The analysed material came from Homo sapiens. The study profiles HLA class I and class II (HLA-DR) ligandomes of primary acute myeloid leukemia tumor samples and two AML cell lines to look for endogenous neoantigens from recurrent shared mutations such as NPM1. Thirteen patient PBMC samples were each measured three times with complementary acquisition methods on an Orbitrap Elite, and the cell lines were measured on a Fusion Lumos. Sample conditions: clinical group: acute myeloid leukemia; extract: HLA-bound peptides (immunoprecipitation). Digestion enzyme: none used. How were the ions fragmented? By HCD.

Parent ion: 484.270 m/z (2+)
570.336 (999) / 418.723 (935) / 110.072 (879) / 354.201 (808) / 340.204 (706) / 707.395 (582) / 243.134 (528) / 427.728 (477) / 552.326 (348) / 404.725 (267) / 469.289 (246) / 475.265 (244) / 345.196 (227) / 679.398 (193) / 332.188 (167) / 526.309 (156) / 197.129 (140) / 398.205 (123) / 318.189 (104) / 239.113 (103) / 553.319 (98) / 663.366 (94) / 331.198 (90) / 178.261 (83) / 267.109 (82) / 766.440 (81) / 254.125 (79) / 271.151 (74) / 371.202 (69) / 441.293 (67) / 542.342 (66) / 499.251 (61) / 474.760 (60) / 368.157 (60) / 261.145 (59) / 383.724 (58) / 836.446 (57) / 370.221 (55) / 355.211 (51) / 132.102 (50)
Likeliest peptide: NRVVTHEL (99%)
Modified residues: none
Elemental formula: C41H70N14O13
Calculated mass: 966.5247 Da
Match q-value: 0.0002
Protein match: Mitochondrial inner membrane protease ATP23 homolog (ATP23, Q9Y6H3)
Protein positions: 120-127
Neutral mass: 966.525 Da
Order not fixed by the main ion series: N1-R2
Assigned peaks: 110.072 (Imm-H), 132.102 (y1), 239.113 (int. TH), 243.134 (y2-18), 254.125 (b2-17), 261.145 (y2), 267.109 (int. HE), 271.151 (b2), 345.196 (b6-18^2), 354.201 (b6^2), 368.157 (int. THE), 370.221 (b3), 398.205 (y3), 418.723 (b7^2), 441.293 (a4), 469.289 (b4), 475.265 (precursor-18^2), 499.251 (y4), 542.342 (a5), 552.326 (b5-18), 570.336 (b5), 679.398 (a6), 707.395 (b6), 836.446 (b7)